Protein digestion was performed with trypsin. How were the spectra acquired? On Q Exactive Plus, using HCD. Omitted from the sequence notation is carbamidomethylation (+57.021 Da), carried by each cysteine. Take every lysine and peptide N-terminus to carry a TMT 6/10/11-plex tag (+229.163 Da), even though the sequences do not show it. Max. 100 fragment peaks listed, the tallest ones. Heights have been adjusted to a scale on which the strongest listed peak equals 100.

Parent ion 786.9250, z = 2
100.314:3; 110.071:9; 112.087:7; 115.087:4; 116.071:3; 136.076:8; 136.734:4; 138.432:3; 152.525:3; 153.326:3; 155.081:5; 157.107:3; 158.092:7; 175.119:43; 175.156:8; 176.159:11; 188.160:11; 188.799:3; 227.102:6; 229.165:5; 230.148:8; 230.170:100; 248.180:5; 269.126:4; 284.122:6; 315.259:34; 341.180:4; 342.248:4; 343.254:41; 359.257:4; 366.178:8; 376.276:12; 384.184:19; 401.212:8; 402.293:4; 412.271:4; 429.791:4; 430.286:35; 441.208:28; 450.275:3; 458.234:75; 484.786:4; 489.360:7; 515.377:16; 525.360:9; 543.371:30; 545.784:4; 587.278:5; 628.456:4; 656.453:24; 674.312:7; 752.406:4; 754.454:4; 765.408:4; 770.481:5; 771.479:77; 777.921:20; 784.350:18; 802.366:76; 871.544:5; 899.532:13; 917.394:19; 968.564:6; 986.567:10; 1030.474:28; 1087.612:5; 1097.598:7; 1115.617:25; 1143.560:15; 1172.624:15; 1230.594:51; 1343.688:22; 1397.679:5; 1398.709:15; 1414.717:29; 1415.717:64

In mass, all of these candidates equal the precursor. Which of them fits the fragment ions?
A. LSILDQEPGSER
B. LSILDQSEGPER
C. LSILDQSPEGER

B

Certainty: high
Labelled peaks: 175.12 -> y1, 401.21 -> y3, 458.23 -> y4, 587.28 -> y5, 674.31 -> y6, 802.37 -> y7, 917.39 -> y8, 1030.47 -> y9, 1143.56 -> y10, 1230.59 -> y11, 343.25 -> b1, 430.29 -> b2, 543.37 -> b3, 656.45 -> b4, 771.48 -> b5, 899.53 -> b6, 986.57 -> b7, 1115.62 -> b8, 1172.62 -> b9, 157.11 -> y1-H2O, 158.09 -> y1-NH3, 384.18 -> y3-NH3, 441.21 -> y4-NH3, 784.35 -> y7-H2O, 412.27 -> b2-H2O, 525.36 -> b3-H2O, 968.56 -> b7-H2O, 1097.60 -> b8-H2O, 315.26 -> a1, 402.29 -> a2, 515.38 -> a3, 628.46 -> a4, 871.54 -> a6, 1087.61 -> a8, 777.92 -> precursor-H2O++, 155.08 -> internal-GP, 227.10 -> internal-PE, 284.12 -> internal-EGP, 112.09 -> immonium R-NH3, 230.17 -> intact tag